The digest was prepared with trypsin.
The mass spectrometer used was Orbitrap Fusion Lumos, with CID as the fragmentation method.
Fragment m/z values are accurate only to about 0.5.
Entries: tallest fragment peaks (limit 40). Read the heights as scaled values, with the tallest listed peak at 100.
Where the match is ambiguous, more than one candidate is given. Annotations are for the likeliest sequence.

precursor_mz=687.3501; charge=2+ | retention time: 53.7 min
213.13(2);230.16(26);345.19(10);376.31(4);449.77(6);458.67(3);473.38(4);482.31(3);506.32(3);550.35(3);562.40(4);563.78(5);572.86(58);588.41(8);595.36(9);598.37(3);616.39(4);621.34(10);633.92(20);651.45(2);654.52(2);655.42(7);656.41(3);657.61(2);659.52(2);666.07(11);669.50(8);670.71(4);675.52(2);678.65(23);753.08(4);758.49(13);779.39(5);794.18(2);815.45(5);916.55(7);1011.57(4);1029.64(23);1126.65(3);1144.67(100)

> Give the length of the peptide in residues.
Peptide length = 10 residues.

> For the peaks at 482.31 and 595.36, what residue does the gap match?
Gap 113.05: leucine or isoleucine (L/I), residue mass 113.08.

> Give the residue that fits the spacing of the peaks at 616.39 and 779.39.
The residue matching the gap of 163.00 is tyrosine (Y), residue mass 163.06.

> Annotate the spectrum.
- 230.16: y2
- 616.39: y6
- 779.39: y7
- 482.31: b2
- 595.36: b3
- 758.49: b4
- 815.45: b5
- 916.55: b6
- 1144.67: b8
- 572.86: b8 2+
- 621.34: b9 2+
- 213.13: y2-NH3
- 598.37: y6-H2O
- 1126.65: b8-H2O
- 345.19: y3 or b1
- 1029.64: b7 or y9
- 678.65: p-H2O 2+

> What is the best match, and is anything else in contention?
(+229.16)-DHLYGTLDPN - confident

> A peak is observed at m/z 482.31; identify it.
The peak at m/z 482.31 belongs to b2, i.e. the first 2 residues (DH), charge 1+.

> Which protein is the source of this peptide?
Cytoplasmic dynein 1 heavy chain 1 (DYNC1H1, Q14204), residues 2262 to 2271.

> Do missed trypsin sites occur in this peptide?
No missed cleavages.

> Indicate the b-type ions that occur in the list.
b2, b3, b4, b5, b6, b8 and b9.